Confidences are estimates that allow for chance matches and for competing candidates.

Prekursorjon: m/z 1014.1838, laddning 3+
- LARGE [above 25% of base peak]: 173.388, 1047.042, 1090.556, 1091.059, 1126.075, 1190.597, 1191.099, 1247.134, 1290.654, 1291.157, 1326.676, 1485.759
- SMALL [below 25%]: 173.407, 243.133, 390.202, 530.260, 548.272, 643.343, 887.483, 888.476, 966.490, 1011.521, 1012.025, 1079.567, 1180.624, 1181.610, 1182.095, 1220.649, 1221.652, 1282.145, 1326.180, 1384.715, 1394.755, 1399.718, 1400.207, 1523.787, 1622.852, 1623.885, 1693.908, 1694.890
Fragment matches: 966.490 [y7]; 1079.567 [y8]; 1180.624 [y9]; 1394.755 [y11]; 1523.787 [y12]; 1622.852 [y13]; 1693.908 [y14]; 1011.521 [y17(2+)]; 1047.042 [y18(2+)]; 1090.556 [y19(2+)]; 1126.075 [y20(2+)]; 1190.597 [y21(2+)]; 1247.134 [y22(2+)]; 1290.654 [y23(2+)]; 1326.180 [y24(2+)]; 1399.718 [y25(2+)]; 243.133 [b2]; 390.202 [b3]; 548.272 [b5]; 888.476 [y15-NH3(2+)]; 1181.610 [y21-H2O(2+)]; 1182.095 [y21-NH3(2+)]; 1282.145 [y23-NH3(2+)]; 530.260 [b5-H2O]; 643.343 [b6-H2O]; 1012.025 [y17(2+)+i]; 1091.059 [y19(2+)+i]; 1191.099 [y21(2+)+i]; 1291.157 [y23(2+)+i]; 1326.676 [y24(2+)+i]
Possible peptides:
1) IEFASLEASANDVAVETITLQ[Deamidated]YEKLER (high, 90%)
Molecular formula: C134H214N32O48 | Theoretical neutral mass: 3039.5288 Da | Mass error: +0.2 ppm | Bonds covered: 16 of 26 | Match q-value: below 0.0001 | Protein: T4-like virus tail tube protein gp19 (FEAC_09130, A0A0D8FVS7) | Position in protein: 132-158 | Precursor neutral mass: 3039.530 Da | Stretches of unproven order: I1-E2, N11-V13, T17-I18, Q21-R27

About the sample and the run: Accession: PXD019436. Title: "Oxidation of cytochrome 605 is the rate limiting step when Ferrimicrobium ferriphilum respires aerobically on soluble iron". Sample: Ferrimicrobium acidiphilum DSM 19497. Conditions of this sample: run type: fraction series; strain: DSM 19497; material: cells; fraction: basic reverse phase fraction 10. Proteolysis: trypsin. MS2 spectra: HCD, acquired on Orbitrap Fusion.